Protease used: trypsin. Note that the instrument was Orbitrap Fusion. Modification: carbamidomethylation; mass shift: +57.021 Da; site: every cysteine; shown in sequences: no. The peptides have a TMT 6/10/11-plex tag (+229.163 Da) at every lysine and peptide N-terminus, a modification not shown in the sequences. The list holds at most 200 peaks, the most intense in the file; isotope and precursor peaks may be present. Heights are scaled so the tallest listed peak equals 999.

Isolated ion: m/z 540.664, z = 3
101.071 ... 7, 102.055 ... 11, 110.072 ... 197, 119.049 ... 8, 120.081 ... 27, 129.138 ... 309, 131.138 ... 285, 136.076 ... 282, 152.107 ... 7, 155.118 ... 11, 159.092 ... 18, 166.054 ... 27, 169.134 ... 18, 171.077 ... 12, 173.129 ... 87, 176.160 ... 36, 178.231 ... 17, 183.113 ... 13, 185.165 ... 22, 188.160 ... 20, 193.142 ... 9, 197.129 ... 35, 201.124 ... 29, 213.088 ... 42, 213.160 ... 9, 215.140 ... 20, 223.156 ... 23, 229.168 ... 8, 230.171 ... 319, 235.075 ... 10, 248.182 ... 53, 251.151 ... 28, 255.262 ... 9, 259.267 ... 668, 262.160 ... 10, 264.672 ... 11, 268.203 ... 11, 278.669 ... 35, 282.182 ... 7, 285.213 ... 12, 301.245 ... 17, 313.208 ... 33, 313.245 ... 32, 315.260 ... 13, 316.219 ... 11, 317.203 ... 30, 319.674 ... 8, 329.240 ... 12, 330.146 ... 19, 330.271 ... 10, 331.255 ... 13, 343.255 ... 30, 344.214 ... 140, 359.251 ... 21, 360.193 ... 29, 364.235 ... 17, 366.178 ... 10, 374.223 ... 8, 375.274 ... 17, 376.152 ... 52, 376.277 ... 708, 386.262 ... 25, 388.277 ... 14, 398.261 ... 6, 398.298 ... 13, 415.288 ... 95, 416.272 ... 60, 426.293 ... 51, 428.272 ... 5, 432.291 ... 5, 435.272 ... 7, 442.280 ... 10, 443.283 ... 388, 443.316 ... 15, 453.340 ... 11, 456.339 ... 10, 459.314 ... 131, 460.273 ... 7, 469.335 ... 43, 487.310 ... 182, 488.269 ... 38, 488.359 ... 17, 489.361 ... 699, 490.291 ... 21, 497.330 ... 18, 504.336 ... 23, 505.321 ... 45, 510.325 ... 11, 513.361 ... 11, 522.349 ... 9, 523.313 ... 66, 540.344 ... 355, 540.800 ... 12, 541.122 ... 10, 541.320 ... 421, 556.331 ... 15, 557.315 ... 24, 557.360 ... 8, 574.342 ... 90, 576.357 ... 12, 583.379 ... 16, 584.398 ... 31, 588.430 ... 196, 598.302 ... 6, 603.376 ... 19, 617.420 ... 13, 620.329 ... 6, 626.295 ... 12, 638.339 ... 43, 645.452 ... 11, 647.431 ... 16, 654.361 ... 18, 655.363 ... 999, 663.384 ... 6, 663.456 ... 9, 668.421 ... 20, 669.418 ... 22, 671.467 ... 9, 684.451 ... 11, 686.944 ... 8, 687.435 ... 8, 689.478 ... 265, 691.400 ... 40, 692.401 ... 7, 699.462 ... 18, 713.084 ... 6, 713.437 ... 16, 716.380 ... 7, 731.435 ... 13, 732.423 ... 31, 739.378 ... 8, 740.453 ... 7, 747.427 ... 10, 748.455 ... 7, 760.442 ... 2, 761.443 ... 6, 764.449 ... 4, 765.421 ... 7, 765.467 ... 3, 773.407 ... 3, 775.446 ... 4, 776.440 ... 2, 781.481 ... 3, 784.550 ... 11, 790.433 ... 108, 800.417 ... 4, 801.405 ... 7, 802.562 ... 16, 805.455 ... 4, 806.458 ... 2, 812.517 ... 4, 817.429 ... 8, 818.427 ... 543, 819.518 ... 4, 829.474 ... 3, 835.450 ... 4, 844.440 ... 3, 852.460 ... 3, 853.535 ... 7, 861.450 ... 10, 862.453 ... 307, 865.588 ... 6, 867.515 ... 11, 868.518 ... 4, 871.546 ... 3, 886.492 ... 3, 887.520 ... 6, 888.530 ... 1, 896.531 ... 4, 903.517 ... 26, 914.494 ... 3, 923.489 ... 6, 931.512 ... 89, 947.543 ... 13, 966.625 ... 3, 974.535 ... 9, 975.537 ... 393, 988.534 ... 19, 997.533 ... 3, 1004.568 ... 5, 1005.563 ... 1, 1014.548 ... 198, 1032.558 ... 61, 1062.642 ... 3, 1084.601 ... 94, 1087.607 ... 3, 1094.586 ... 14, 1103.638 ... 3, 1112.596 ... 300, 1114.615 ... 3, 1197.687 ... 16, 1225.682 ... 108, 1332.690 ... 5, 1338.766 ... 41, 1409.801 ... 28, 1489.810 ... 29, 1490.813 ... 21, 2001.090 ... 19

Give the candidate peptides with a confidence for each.
NVPDYLTVLK
Confidence: 0.99

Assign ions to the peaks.
reporter (129.138), reporter (131.138), Y immonium (136.076), internal VP-CO (169.134), internal TV-CO (173.129), internal TV-H2O (183.113), internal VL-CO (185.165), internal VP (197.129), internal TV (201.124), internal PD (213.088), internal VL (213.160), internal LT (215.140), tag ion (230.171), a_1 (316.219), b_1 (344.214), y_1-NH3 (359.251), internal PDY (376.152), y_1 (376.277), a_2 (415.288), b_2 (443.283), y_2 (489.361), b_3-NH3 (523.313), y_3 (588.430), b_4-NH3 (638.339), b_4 (655.363), y_4-H2O (671.467), y_4 (689.478), y_5-H2O (784.550), a_5 (790.433), b_5-H2O (800.417), b_5-NH3 (801.405), y_5 (802.562), b_5 (818.427), a_6 (903.517), b_6 (931.512), a_7 (1004.568), a_7 13C (1005.563), b_7-H2O (1014.548), b_7 (1032.558), y_7-H2O (1062.642)

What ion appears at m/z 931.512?
The ion observed at m/z 931.512 is b_6. It represents the first 6 residues (NVPDYL), charge 1+.

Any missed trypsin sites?
There are none.